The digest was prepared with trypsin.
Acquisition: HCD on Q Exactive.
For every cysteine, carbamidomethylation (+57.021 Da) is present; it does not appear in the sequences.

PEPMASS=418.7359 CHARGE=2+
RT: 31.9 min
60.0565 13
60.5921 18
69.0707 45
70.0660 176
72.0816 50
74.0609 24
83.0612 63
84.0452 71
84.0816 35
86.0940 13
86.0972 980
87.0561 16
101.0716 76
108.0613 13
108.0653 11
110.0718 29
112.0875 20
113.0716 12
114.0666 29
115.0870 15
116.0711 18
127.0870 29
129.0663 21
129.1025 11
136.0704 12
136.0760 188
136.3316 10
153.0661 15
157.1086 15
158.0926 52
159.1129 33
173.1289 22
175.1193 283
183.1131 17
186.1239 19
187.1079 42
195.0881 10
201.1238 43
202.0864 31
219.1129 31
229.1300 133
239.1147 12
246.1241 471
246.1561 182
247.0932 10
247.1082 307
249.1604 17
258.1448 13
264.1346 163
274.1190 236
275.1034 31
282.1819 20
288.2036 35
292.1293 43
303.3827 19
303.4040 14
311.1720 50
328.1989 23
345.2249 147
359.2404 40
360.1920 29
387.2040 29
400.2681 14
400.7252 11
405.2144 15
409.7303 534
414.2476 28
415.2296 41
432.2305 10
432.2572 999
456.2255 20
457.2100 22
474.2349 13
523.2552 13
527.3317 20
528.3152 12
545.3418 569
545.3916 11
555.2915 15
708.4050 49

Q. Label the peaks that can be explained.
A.
72.0816 → immonium V
84.0452 → immonium Q-NH3
86.0972 → immonium L/I
101.0716 → a1
112.0875 → immonium R-NH3
136.0760 → immonium Y
157.1086 → y1-H2O
158.0926 → y1-NH3
159.1129 → SV-CO internal
173.1289 → IS-CO internal
175.1193 → y1
183.1131 → IS-H2O internal
187.1079 → SV internal
201.1238 → IS internal
229.1300 → y2-NH3
246.1561 → y2
258.1448 → SVA internal
264.1346 → a2
274.1190 → b2-H2O
275.1034 → b2-NH3
292.1293 → b2
328.1989 → y3-NH3
345.2249 → y3
387.2040 → b3-H2O
405.2144 → b3
409.7303 → precursor-H2O++
414.2476 → y4-H2O
415.2296 → y4-NH3
432.2572 → y4
474.2349 → b4-H2O
527.3317 → y5-H2O
528.3152 → y5-NH3
545.3418 → y5
708.4050 → y6

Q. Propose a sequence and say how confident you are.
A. QYISVAR
Certainty: 0.99

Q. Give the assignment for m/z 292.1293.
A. m/z 292.1293 is identified as b2, representing the first 2 residues (QY), charge 1+.

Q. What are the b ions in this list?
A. b2 and b3.

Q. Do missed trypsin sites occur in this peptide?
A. None.